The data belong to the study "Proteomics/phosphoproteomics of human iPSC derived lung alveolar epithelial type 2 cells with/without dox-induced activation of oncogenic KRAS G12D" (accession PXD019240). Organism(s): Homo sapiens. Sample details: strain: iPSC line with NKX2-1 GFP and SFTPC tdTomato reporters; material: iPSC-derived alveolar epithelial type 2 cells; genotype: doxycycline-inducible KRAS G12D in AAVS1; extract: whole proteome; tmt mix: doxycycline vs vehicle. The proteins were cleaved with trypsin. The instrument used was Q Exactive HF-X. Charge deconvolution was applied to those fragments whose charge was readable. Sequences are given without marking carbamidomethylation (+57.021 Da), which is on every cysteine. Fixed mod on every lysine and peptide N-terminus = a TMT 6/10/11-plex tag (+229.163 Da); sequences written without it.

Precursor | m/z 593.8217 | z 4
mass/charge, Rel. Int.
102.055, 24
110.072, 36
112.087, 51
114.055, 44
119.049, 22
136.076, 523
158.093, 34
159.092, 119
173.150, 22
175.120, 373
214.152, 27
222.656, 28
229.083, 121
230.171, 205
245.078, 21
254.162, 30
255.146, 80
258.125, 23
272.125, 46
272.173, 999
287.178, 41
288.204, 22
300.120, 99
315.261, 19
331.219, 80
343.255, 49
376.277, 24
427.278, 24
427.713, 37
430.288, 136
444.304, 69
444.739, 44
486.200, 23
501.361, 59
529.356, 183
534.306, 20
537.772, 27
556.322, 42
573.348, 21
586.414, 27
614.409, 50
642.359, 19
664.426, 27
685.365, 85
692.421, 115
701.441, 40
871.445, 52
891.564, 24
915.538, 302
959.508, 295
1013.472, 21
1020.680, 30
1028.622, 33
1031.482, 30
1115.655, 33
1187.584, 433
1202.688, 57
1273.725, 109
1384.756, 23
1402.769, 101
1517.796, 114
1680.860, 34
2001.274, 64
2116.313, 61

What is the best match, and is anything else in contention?
  ISVYYN(deam)EASSHKYVPR | secure, 99%

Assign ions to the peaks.
102.06 (imm(E)) | 110.07 (imm(H)) | 112.09 (imm(R-NH3)) | 136.08 (imm(Y)) | 158.09 (y1-NH3) | 175.12 (y1) | 230.17 (intact tag) | 245.08 (int. N(deam)E) | 254.16 (y2-H2O) | 255.15 (y2-NH3) | 272.17 (y2) | 315.26 (a1) | 343.26 (b1) | 430.29 (b2) | 501.36 (a3) | 529.36 (b3) | 534.31 (y4) | 664.43 (a4) | 692.42 (b4) | 891.56 (y5) | 1028.62 (y6) | 1115.66 (y7) | 1202.69 (y8) | 1273.73 (y9) | 1384.76 (y10-H2O) | 1402.77 (y10) | 1517.80 (y11) | 1680.86 (y12)

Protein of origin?
Tubulin beta-3 chain (TUBB3, Q13509), residues 47 to 62.

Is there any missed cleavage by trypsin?
Missed sites: 1, after K12.